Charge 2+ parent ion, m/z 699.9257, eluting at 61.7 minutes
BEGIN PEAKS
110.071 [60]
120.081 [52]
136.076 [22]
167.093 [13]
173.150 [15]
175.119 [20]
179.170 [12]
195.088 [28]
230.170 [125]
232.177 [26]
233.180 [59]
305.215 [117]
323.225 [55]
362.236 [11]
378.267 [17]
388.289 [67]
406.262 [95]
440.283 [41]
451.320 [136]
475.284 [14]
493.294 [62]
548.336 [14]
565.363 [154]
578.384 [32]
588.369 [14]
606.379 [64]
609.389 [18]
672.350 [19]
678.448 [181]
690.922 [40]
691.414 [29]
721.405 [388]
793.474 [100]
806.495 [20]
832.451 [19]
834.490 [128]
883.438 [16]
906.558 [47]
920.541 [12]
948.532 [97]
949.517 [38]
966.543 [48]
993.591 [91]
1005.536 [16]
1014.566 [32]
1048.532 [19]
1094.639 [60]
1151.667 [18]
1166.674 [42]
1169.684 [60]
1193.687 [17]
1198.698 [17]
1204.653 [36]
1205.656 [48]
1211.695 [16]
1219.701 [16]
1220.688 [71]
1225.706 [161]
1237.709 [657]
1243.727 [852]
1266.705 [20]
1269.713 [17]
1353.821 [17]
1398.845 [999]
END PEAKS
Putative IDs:
1) [TMTpro]-TSLDINK[TMTpro] (confidence 99%)
Mods: a TMTpro tag on the N-terminus and a TMTpro tag on K7 | Formula: C49[13C]14H109N11[15N]4O19 | Calculated monoisotopic mass: 1397.8375 Da | Precursor mass error: -0.5 ppm | Intensity explained: 49% | Cleavages seen: 6 of 6 | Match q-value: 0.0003
Annotated peaks: intact tag (305.215); a1+ (378.267); b1+ (406.262); y1+ (451.320); b2-H2O+ (475.284); b2+ (493.294); y2-NH3+ (548.336); y2+ (565.363); a3+ (578.384); b3-H2O+ (588.369); b3+ (606.379); y3+ (678.448); p-H2O++ (690.922); p-NH3++ (691.414); b4+ (721.405); y4+ (793.474); a5+ (806.495); b5+ (834.490); y5+ (906.558); a6+ (920.541); b6+ (948.532); y6+ (993.591); p+ (1398.845)

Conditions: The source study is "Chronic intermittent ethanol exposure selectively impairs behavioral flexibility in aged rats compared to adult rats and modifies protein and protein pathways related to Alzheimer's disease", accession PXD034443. Biological source: Rattus norvegicus. Conditions of this sample: material: hippocampus; time: young adult (8 weeks old at start); tmt mix: ethanol gavage and water gavage rats; fraction: 5. Cleavage enzyme: trypsin. The instrument was Q Exactive HF.